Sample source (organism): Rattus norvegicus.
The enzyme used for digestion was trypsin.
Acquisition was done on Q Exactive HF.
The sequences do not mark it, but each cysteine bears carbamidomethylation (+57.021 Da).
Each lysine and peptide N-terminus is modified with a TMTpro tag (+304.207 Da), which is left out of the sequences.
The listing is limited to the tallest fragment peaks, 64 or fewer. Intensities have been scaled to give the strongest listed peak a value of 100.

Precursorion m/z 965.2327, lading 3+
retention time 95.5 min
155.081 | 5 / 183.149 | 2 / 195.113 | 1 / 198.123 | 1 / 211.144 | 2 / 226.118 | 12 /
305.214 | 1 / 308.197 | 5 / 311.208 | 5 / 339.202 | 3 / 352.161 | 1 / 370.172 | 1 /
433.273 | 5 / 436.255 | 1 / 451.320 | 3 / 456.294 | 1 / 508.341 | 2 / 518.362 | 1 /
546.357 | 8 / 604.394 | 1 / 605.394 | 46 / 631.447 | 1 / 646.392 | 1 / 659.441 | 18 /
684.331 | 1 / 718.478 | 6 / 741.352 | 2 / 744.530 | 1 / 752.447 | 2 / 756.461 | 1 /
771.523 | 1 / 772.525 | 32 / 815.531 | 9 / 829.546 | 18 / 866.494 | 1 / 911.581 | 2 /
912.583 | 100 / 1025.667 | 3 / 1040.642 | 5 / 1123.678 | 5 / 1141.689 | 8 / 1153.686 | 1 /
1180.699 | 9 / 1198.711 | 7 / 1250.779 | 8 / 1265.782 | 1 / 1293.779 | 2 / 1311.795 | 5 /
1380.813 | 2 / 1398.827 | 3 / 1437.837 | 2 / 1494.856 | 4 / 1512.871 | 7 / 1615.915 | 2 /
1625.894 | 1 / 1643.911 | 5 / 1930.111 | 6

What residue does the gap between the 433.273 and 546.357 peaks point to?
Spacing 113.084 -> leucine or isoleucine (L/I), residue mass 113.084.

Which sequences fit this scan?
QILLGPNTGLSGGMPGALPPLPGK
Match probability: 99%

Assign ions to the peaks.
m/z 155.081: int(GP)
m/z 183.149: int(LP-28)
m/z 195.113: int(PP)
m/z 211.144: int(LP)
m/z 226.118: int(PGA)
m/z 305.214: tag ion
m/z 308.197: int(LPP)
m/z 339.202: int(PGAL)
m/z 370.172: int(GPNT)
m/z 433.273: b1
m/z 436.255: int(PGALP)
m/z 451.320: y1
m/z 508.341: y2
m/z 518.362: a2
m/z 546.357: b2
m/z 605.394: y3
m/z 631.447: a3
m/z 659.441: b3
m/z 718.478: y4
m/z 744.530: a4
m/z 772.525: b4
m/z 815.531: y5
m/z 829.546: b5
m/z 912.583: y6
m/z 1025.667: y7
m/z 1040.642: b7
m/z 1123.678: b8-18
m/z 1141.689: b8
m/z 1180.699: b9-18
m/z 1198.711: b9
m/z 1250.779: y10
m/z 1293.779: b10-18
m/z 1311.795: b10
m/z 1380.813: b11-18
m/z 1398.827: b11
m/z 1437.837: b12-18
m/z 1494.856: b13-18
m/z 1512.871: b13
m/z 1615.915: a14
m/z 1625.894: b14-18
m/z 1643.911: b14